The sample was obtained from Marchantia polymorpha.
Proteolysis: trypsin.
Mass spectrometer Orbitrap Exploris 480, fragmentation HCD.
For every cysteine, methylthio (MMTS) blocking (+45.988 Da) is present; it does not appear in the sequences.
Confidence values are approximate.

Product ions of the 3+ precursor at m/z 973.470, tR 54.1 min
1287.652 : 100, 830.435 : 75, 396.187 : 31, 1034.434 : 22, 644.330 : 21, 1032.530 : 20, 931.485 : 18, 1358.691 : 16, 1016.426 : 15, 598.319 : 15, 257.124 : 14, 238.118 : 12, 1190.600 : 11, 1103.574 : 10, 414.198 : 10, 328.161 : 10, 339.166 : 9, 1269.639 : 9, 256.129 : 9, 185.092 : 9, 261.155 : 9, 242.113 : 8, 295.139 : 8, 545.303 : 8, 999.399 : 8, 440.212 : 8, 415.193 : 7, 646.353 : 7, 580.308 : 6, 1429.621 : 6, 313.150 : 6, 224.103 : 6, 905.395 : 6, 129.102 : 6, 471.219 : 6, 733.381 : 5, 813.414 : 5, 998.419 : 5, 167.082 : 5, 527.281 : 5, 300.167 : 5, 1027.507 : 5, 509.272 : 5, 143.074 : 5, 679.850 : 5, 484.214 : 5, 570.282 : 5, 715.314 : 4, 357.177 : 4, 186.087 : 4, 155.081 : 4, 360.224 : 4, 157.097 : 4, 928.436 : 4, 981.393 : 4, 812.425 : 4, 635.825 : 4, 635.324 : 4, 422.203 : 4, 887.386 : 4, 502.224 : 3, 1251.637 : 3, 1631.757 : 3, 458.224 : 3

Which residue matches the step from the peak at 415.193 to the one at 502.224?
The gap is 87.031, which matches serine (S), residue mass 87.032.

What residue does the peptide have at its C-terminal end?
K, lysine.

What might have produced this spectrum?
AANASSSTNTEPGSATLAPSATTPSTGQVNK
P(correct): 0.99

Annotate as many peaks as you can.
| m/z | ion |
|---|---|
| 1287.652 | y13 |
| 830.435 | y8 |
| 1034.434 | b11 |
| 644.330 | y13^2+ |
| 1032.530 | y10 |
| 931.485 | y9 |
| 1358.691 | y14 |
| 1016.426 | b11-H2O |
| 257.124 | b3 |
| 238.118 | internal APS-H2O |
| 1190.600 | y12 |
| 1103.574 | y11 |
| 414.198 | internal PGSAT |
| 328.161 | b4 |
| 1269.639 | y13-H2O |
| 256.129 | internal APS |
| 185.092 | internal PS |
| 261.155 | y2 |
| 242.113 | internal PGS |
| 545.303 | y5 |
| 415.193 | b5 |
| 646.353 | y6 |
| 1429.621 | b16-H2O |
| 313.150 | internal PGSA |
| 224.103 | internal PGS-H2O |
| 905.395 | b10 |
| 129.102 | y1-H2O |
| 471.219 | internal PSTGQ |
| 733.381 | y7 |
| 813.414 | y8-NH3 |
| 167.082 | internal PS-H2O |
| 527.281 | internal PGSATL |
| 300.167 | a4 |
| 679.850 | y14^2+ |
| 484.214 | b6-H2O |
| 357.177 | internal PSAT |
| 186.087 | internal AN |
| 155.081 | internal PG |
| 360.224 | y3 |
| 157.097 | internal PS-CO |
| 812.425 | y8-H2O |
| 635.825 | y13-H2O^2+ iso1 |
| 635.324 | y13-H2O^2+ |
| 887.386 | b10-H2O |
| 502.224 | b6 |
| 1631.757 | b18 |
| 458.224 | internal PSATT |